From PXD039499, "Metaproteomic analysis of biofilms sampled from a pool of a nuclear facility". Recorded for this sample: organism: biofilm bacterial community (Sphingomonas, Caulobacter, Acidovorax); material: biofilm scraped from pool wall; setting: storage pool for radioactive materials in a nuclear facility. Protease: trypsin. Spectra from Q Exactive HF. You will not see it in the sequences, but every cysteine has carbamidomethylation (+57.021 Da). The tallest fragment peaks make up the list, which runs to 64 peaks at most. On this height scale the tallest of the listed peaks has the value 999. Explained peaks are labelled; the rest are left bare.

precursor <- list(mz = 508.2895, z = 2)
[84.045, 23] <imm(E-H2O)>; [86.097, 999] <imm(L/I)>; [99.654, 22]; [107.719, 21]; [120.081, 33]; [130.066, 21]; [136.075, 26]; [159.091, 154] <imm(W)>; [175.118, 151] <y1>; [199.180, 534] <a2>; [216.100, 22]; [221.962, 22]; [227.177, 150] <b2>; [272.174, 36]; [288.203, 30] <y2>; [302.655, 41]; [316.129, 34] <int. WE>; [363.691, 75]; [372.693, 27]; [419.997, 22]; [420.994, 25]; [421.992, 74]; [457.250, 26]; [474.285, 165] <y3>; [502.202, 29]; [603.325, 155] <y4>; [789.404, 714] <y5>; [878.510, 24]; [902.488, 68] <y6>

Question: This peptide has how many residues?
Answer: Its length is 7 residues.

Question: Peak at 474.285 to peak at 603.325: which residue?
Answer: The spacing comes out at 129.040. That corresponds to glutamate (E), residue mass 129.043.

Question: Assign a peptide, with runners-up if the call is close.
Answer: IIWEWIR
Assignment confidence: 0.99

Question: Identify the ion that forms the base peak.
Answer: The m/z 86.097 peak is imm(L/I), meaning the immonium ion of leucine or isoleucine.

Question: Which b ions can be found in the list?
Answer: b2.

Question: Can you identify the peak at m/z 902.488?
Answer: For m/z 902.488, the assignment is y6: the last 6 residues (IWEWIR), charge 1+.

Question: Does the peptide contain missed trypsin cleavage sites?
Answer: Missed sites: 0.